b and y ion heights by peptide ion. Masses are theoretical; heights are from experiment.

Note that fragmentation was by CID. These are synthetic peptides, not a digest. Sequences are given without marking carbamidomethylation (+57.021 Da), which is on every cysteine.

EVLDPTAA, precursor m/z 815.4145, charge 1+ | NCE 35
359.193 50 y4
457.229 4 b4
474.219 18 y5
554.282 1 b5
587.304 12 y6
655.330 13 b6
726.367 100 b7

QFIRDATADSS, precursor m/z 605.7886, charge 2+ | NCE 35
193.082 4 y2
276.134 4 b2
308.109 7 y3
330.677 3 b5^2
366.195 1 b6^2
379.146 4 y4
389.218 4 b3
411.683 3 y8^2
416.719 4 b7^2
452.238 5 b8^2
468.225 3 y9^2
480.194 12 y5
509.751 34 b9^2
541.759 7 y10^2
545.319 17 b4
551.231 11 y6
553.267 100 b10^2
660.346 4 b5
666.258 5 y7
731.383 14 b6
822.359 9 y8
832.431 14 b7
903.468 24 b8
935.443 9 y9
1018.495 13 b9
1082.511 2 y10

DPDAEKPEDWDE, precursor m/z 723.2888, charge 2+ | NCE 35
213.087 5 b2
263.087 11 y2
328.114 12 b3
328.648 2 b6^2
399.151 15 b4
441.696 2 b8^2
449.167 7 y3
524.217 1 y8^2
528.194 42 b5
559.735 2 y9^2
564.194 4 y4
592.249 20 b10^2
617.249 10 y10^2
649.762 100 b11^2
656.289 26 b6
665.775 11 y11^2
693.236 6 y5
753.341 9 b7
790.289 44 y6
882.384 14 b8
918.384 36 y7
997.411 25 b9
1047.427 22 y8
1118.464 9 y9
1183.490 41 b10
1233.491 4 y10
1298.517 13 b11

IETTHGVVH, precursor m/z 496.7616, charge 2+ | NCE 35
156.077 36 y1
243.134 38 b2
255.145 18 y2
274.651 12 y5^2
325.174 4 y6^2
344.182 14 b3
354.214 4 y3
375.698 100 y7^2
411.235 41 y4
419.227 2 b8^2
440.220 31 y8^2
445.229 4 b4
548.294 35 y5
582.288 15 b5
639.310 3 b6
649.342 27 y6
738.378 25 b7
750.389 98 y7
837.446 83 b8
879.432 8 y8

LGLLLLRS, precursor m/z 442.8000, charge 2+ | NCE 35
171.113 4 b2
262.151 12 y2
284.197 15 b3
357.747 9 y6^2
375.235 36 y3
386.258 8 y7^2
390.279 100 b7^2
397.281 26 b4
488.319 43 y4
510.365 26 b5
601.403 26 y5
623.449 9 b6
714.487 10 y6
771.509 11 y7
779.550 15 b7